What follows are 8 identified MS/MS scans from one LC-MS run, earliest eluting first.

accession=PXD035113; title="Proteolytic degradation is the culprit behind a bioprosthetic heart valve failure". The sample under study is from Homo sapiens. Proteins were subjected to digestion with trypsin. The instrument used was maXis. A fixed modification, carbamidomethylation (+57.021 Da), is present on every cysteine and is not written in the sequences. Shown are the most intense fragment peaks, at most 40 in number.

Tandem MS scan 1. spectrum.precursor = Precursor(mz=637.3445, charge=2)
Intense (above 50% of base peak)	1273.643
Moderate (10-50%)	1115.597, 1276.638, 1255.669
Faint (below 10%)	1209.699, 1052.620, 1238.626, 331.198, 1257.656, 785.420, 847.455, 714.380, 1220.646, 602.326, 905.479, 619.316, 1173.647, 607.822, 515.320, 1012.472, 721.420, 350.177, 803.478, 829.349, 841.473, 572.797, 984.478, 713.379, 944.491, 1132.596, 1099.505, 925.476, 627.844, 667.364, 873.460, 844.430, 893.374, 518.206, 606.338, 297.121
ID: ASPIKM[+15.9949]DLAPSK
Estimated probability: 90%
Modifications: oxidation on M6 | Share of listed intensity explained: 20% | Protein match: Microtubule-associated protein 4 (MAP4, P27816)
Labelled peaks: y3 (331.20), y5 (515.32), y7-CH4SO (713.38), y8-CH4SO (841.47), y8 (905.48), b9-H2O (925.48), y10 (1115.60)

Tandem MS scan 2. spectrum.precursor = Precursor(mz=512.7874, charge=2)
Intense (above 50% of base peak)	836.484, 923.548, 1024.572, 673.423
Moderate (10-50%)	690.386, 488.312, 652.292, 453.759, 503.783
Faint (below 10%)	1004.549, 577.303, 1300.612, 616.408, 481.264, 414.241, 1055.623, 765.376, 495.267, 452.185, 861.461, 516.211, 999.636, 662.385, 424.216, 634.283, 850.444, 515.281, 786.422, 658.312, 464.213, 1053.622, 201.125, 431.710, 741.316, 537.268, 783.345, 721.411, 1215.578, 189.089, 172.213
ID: TSYGKDLIK
Estimated probability: 99%
Modifications: none | Share of listed intensity explained: 55% | Protein match: Annexin A7 (ANXA7, P20073)
Labelled peaks: b2 (189.09), y8-NH3 2+ (453.76), YGKD internal (464.21), y4 (488.31), precursor-H2O 2+ (503.78), b5 (537.27), y5 (616.41), b6-H2O (634.28), b6 (652.29), y6 (673.42), b7 (765.38), y7 (836.48), precursor (1024.57)

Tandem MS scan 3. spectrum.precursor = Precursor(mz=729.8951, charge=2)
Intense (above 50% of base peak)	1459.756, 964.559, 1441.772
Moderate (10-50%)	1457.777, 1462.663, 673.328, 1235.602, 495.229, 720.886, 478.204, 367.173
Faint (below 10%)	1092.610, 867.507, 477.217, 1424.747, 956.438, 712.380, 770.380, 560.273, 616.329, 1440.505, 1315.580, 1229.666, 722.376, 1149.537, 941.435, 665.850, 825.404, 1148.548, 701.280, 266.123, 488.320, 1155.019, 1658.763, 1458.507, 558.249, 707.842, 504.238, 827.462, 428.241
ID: QTHQPPAPNSLIR
Estimated probability: 90%
Modifications: none | Share of listed intensity explained: 34% | Protein match: Complement C1q subcomponent subunit C (C1QC, P02747)
Labelled peaks: b3 (367.17), b4-H2O (477.22), b4-NH3 (478.20), y4 (488.32), b4 (495.23), precursor-H2O 2+ (720.89), y8 (867.51), y9 (964.56), y10 (1092.61), y11 (1229.67)

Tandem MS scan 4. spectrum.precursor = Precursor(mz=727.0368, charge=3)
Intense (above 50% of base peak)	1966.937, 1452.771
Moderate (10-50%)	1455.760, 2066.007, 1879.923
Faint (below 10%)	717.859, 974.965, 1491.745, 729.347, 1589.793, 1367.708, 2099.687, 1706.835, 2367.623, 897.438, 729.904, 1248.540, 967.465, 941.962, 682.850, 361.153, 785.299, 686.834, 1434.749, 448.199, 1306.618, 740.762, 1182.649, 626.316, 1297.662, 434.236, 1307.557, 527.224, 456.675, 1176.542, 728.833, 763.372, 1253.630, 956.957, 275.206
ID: IVSSSDVGHDEYSTQSLVKK
Estimated probability: 90%
Modifications: none | Share of listed intensity explained: 48% | Protein match: Spectrin beta chain, non-erythrocytic 1 (SPTBN1, Q01082)
Labelled peaks: y2 (275.21), y12 2+ (717.86), y18-H2O 2+ (974.97), y10 (1182.65), y11 (1297.66), y12 (1434.75), y13 (1491.75), y17 (1879.92), y18 (1966.94), y19 (2066.01)

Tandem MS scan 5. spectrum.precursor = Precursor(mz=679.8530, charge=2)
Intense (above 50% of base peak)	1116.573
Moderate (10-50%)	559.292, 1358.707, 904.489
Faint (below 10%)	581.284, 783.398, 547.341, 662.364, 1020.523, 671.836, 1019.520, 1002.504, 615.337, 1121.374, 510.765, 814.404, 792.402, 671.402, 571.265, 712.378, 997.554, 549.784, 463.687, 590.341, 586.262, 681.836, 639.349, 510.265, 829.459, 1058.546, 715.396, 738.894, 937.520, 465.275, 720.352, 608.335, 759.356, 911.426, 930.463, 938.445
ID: ELPDLEDLMKR
Estimated probability: 99%
Modifications: none | Share of listed intensity explained: 58% | Protein match: Glyoxalase domain-containing protein 4 (GLOD4, Q9HC38)
Labelled peaks: y8 2+ (510.27), y4 (547.34), y9-H2O 2+ (549.78), y10 2+ (615.34), y5 (662.36), y7 (904.49), y8-NH3 (1002.50), y8 (1019.52), y8 M+1 (1020.52), y9 (1116.57), precursor (1358.71)

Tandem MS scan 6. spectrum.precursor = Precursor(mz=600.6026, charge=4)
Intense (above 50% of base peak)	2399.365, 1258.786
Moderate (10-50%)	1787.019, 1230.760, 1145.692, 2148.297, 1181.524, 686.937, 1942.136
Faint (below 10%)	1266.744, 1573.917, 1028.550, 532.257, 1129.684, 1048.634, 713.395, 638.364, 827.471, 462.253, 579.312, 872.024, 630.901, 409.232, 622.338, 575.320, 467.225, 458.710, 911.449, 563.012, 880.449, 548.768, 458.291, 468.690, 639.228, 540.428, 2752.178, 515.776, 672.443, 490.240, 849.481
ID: RQGGLGPIRIPLLSDLTHQISK
Estimated probability: 90%
Modifications: none | Share of listed intensity explained: 28% | Protein match: Peroxiredoxin-4 (PRDX4, Q13162)
Labelled peaks: y8-H2O 2+ (462.25), DLTH internal (467.23), b16 3+ (563.01), y6 (713.40), y9 (1028.55), b10 (1048.63), b11 (1145.69), b12 (1258.79), b15 (1573.92)

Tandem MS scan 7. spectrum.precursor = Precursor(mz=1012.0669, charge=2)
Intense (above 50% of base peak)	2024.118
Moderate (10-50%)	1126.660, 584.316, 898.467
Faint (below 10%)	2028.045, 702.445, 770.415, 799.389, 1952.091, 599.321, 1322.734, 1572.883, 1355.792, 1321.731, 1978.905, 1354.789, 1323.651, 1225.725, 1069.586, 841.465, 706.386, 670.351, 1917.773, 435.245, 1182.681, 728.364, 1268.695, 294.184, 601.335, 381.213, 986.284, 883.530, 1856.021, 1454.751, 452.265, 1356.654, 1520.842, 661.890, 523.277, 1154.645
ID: ITVAALDASNLLASVPSPQR
Estimated probability: 90%
Modifications: none | Share of listed intensity explained: 15% | Protein match: Chondroitin sulfate proteoglycan 4 (CSPG4, Q6UVK1)
Labelled peaks: y5 (584.32), y7 (770.42), b11 (1069.59), b12 (1182.68), y12 (1268.70), y13-H2O (1321.73), b14-H2O (1322.73), y14 (1454.75)
Probably co-isolated: APPSVFAEVPQAQPVLVFK [z=2] - b6 (599.32), b7 (670.35), b9 (898.47), y10 (1126.66), y11 (1225.73), y14 (1572.88), y17 (1856.02)

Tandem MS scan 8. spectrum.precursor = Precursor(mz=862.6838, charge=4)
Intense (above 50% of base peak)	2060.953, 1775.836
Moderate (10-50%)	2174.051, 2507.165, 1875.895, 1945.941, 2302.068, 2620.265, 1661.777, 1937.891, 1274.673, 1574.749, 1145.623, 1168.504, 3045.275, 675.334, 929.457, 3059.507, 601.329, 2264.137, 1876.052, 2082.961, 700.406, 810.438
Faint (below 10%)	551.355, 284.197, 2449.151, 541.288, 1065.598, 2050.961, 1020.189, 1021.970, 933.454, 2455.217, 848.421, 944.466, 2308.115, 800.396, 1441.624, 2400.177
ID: AATFPLQVLGFEIDAVNSVQFSNHTGYAHWK
Estimated probability: 90%
Modifications: none | Share of listed intensity explained: 59% | Protein match: Pyridoxal kinase (PDXK, O00764)
Labelled peaks: y4 (541.29), PLQVL internal (551.36), b6 (601.33), b8-H2O (810.44), y18-H2O 2+ (1021.97), b11 (1145.62), b12 (1274.67), y13 (1574.75), y14 (1661.78), y15 (1775.84), y17 (1945.94), y18 (2060.95), y19 (2174.05), y22 (2507.17), y23 (2620.27)